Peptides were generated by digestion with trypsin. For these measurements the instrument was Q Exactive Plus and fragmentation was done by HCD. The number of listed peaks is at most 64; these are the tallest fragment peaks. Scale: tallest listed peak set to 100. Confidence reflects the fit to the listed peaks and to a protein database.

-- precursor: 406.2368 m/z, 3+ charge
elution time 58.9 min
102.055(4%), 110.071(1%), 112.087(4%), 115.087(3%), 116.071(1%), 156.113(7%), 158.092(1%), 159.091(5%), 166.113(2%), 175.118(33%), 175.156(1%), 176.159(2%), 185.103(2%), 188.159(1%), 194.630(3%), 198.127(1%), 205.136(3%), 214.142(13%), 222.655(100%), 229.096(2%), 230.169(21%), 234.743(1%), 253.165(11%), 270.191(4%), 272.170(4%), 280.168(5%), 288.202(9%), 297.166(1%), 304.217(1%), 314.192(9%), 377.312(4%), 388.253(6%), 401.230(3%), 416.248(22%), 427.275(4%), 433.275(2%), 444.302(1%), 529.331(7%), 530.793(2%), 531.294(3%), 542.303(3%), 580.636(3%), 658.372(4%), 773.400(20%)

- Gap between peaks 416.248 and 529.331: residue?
  The separation is 113.083, consistent with leucine or isoleucine (L/I) at residue mass 113.084.

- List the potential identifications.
  [+229.1629]-WIEDLRR
Estimated probability: 0.99

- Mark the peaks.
  imm E = 102.055, imm R-NH3 = 112.087, y1-NH3 = 158.092, imm W = 159.091, y2²⁺ = 166.113, y1 = 175.118, y3-NH3²⁺ = 214.142, y3²⁺ = 222.655, whole tag = 230.169, int(LR) = 270.191, y4²⁺ = 280.168, y2-NH3 = 314.192, a1 = 388.253, y6²⁺ = 401.230, b1 = 416.248, y3-NH3 = 427.275, y3 = 444.302, b2 = 529.331, y4-NH3 = 542.303, b3 = 658.372, b4 = 773.400

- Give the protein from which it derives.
  RAS protein activator like-3 (Rasal3, Q8C2K5), residues 312 to 318.

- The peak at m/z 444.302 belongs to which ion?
  The peak at m/z 444.302 belongs to y3, i.e. the last 3 residues (LRR), charge 1+.